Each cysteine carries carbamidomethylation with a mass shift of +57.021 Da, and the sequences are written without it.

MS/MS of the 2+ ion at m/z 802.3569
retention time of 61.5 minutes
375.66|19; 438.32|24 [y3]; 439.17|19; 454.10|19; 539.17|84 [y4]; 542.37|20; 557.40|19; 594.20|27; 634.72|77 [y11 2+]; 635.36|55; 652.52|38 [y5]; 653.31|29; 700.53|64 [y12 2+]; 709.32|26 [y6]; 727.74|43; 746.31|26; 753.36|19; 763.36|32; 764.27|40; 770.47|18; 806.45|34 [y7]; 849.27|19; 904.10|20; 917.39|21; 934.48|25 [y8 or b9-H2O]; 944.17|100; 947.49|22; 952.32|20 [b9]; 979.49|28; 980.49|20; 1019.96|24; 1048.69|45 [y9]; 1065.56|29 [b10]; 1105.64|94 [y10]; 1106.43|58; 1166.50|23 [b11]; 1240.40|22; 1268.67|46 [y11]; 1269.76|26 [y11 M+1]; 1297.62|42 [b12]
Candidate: GFMYGNQPGLTMCK (prob. 99%)
Formula: C69H106N18O20S3
Calculated monoisotopic mass: 1602.6993 Da
Mass error: -0.0 ppm
Backbone bonds with an ion: 10 of 13
From protein: Ceruloplasmin (CP, P00450)
Location: 625-638
Taxon: Homo sapiens
Precursor neutral mass: 1602.699 Da
Residues the ladder does not order: G1-F2, N6-Q7, C13-K14

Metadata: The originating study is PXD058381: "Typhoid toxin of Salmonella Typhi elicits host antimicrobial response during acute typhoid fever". Biological source: Homo sapiens. Experimental condition: material: blood plasma, immunodepleted of 14 abundant proteins. Protein cleavage by trypsin. For these measurements the instrument was LTQ Orbitrap Elite and fragmentation was done by CID. MS2 resolution: low (0.5 m/z tolerance).